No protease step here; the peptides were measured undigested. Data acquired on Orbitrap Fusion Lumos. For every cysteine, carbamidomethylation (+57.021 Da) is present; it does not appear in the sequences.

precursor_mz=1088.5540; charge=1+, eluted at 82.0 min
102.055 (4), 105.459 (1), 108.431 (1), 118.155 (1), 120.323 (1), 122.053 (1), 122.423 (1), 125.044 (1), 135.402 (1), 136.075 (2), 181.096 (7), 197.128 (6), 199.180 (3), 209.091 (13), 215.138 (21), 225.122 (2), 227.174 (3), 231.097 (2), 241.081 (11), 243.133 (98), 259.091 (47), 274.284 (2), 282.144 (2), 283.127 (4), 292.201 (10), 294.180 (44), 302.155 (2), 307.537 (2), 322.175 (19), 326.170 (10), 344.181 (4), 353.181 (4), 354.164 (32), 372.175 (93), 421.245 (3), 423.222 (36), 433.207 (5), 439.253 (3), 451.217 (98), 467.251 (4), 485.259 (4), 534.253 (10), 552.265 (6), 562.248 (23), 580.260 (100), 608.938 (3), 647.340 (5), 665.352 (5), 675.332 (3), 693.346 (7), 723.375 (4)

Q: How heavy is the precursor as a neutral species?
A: 1087.547 Da, which is the difference m/z − 1.00728 multiplied by 1.

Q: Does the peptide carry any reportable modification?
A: Yes. On the peptide: cyclisation to pyroglutamate on the N-terminus.

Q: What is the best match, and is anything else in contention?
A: (pyro)-QPLEEIITY - almost certain, 99%

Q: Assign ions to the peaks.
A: 283.127 y2 | 209.091 b2 | 322.175 b3 | 451.217 b4 | 580.260 b5 | 693.346 b6 | 433.207 b4-H2O | 562.248 b5-H2O | 675.332 b6-H2O | 181.096 a2 | 294.180 a3 | 423.222 a4 | 552.265 a5 | 665.352 a6 | 197.128 int(IT-H2O) | 199.180 int(II-CO) | 215.138 int(IT) | 225.122 int(LE-H2O) | 227.174 int(II) | 231.097 int(EE-CO) | 241.081 int(EE-H2O) | 243.133 int(LE) | 259.091 int(EE) | 354.164 int(LEE-H2O) | 372.175 int(LEE) | 485.259 int(LEEI) | 102.055 E immonium | 136.075 Y immonium

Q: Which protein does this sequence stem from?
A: Prostaglandin E synthase 2 (PTGES2, Q9H7Z7, Homo sapiens), residues 180 to 188.

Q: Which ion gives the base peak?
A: The signal at m/z 580.260 is annotated b5: the first 5 residues (QPLEE), charge 1+.

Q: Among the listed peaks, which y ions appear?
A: y2.